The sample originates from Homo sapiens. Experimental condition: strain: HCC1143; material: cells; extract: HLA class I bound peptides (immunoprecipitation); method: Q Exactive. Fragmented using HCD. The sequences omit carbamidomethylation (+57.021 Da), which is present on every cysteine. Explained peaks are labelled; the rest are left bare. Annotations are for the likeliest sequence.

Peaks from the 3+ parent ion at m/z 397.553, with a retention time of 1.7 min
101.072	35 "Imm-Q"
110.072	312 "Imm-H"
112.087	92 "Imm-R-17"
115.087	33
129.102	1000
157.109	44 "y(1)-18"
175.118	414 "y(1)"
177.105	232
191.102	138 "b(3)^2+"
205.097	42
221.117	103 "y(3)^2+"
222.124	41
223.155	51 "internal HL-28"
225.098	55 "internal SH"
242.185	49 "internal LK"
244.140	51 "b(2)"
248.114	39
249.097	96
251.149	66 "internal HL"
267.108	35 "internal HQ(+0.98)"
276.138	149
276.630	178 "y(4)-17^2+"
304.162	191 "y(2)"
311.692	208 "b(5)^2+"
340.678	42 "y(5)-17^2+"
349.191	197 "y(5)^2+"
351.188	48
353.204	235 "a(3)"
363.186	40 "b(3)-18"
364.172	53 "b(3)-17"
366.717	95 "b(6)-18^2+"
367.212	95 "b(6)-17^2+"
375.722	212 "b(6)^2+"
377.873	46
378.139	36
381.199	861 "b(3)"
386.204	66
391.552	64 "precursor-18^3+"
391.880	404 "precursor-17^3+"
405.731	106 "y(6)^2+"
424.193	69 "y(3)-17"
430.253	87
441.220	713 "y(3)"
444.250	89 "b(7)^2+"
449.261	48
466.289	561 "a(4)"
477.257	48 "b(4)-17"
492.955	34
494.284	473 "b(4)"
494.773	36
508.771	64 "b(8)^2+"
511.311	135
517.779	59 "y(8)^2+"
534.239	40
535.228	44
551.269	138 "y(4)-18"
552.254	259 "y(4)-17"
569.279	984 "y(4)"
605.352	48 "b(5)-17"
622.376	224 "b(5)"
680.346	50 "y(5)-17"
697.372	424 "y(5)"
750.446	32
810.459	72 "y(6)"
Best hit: RSHLKQHQ(+0.98)R (prob. 99%)
Modified residues: deamidation on Q8
Formula: C49H83N21O14
Matched intensity: 79%
Cleavages seen: 8 of 8
Protein: Zinc finger protein 543 (ZNF543, Q08ER8)
Location: 407-415
Taxon: Homo sapiens
Measured neutral mass: 1189.637 Da
Order not fixed by the main ion series: none